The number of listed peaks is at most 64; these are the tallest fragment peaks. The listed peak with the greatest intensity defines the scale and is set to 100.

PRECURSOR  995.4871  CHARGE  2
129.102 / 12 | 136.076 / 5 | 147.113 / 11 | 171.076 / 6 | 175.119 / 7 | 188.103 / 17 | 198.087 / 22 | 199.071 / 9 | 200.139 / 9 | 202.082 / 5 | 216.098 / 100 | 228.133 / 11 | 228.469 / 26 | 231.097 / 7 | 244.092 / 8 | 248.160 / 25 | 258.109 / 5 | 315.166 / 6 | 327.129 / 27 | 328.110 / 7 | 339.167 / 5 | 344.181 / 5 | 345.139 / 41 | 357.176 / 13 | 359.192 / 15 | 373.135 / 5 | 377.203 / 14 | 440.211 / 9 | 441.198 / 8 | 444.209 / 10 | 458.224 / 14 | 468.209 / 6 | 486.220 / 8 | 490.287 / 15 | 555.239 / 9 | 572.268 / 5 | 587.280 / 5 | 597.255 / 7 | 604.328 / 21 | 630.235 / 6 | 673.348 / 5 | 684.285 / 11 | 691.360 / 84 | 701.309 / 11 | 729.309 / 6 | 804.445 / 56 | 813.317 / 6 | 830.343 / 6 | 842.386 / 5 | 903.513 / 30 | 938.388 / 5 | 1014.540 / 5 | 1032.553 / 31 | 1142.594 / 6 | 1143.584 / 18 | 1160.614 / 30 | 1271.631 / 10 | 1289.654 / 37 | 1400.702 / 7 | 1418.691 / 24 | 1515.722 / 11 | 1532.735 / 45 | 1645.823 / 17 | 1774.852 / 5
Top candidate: NTELNEEQEVISNLETK
ID confidence: 0.99
Chemical formula: C82H136N22O35
Calculated monoisotopic mass: 1988.9538 Da
Error: +2.9 ppm
Matched intensity: 89%
Cleavages seen: 15 of 16
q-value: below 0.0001
From protein: DNA polymerase theta (POLQ, O75417)
Location: 1672-1688
Species: Homo sapiens
What each peak is:
129.102 / 12 y1-H2O | 136.076 / 5 ? | 147.113 / 11 y1 | 171.076 / 6 ? | 175.119 / 7 ? | 188.103 / 17 a2 | 198.087 / 22 b2-H2O | 199.071 / 9 b2-NH3 | 200.139 / 9 int LN-CO | 202.082 / 5 int SN | 216.098 / 100 b2 | 228.133 / 11 int LN | 228.469 / 26 ? | 231.097 / 7 int TE | 244.092 / 8 int NE | 248.160 / 25 y2 | 258.109 / 5 int EQ | 315.166 / 6 int ISN | 327.129 / 27 b3-H2O | 328.110 / 7 b3-NH3 | 339.167 / 5 int ELN-H2O | 344.181 / 5 int TEL | 345.139 / 41 b3 | 357.176 / 13 int ELN | 359.192 / 15 y3-H2O | 373.135 / 5 int NEE | 377.203 / 14 y3 | 440.211 / 9 b4-H2O | 441.198 / 8 b4-NH3 | 444.209 / 10 int SNLE | 458.224 / 14 b4 | 468.209 / 6 ? | 486.220 / 8 int ELNE | 490.287 / 15 y4 | 555.239 / 9 b5-NH3 | 572.268 / 5 b5 | 587.280 / 5 ? | 597.255 / 7 ? | 604.328 / 21 y5 | 630.235 / 6 ? | 673.348 / 5 y6-H2O | 684.285 / 11 b6-NH3 | 691.360 / 84 y6 | 701.309 / 11 b6 | 729.309 / 6 ? | 804.445 / 56 y7 | 813.317 / 6 b7-NH3 | 830.343 / 6 ? | 842.386 / 5 ? | 903.513 / 30 y8 | 938.388 / 5 ? | 1014.540 / 5 y9-H2O | 1032.553 / 31 y9 | 1142.594 / 6 y10-H2O | 1143.584 / 18 y10-NH3 | 1160.614 / 30 y10 | 1271.631 / 10 ? | 1289.654 / 37 y11 | 1400.702 / 7 ? | 1418.691 / 24 y12 | 1515.722 / 11 y13-NH3 | 1532.735 / 45 y13 | 1645.823 / 17 y14 | 1774.852 / 5 y15

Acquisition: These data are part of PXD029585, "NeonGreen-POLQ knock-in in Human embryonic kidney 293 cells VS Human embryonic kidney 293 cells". The specimen is from Homo sapiens. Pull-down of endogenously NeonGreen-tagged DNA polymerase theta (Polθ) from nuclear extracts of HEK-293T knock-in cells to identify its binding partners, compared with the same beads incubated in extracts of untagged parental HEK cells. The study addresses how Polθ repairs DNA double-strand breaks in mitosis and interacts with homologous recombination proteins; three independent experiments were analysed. Sample conditions: strain: HEK-293T; material: nuclear extract; extract: mNeonGreen-Trap immunoprecipitation. The proteins were cleaved with trypsin. The instrument was Orbitrap Exploris 480, and the fragmentation method was HCD.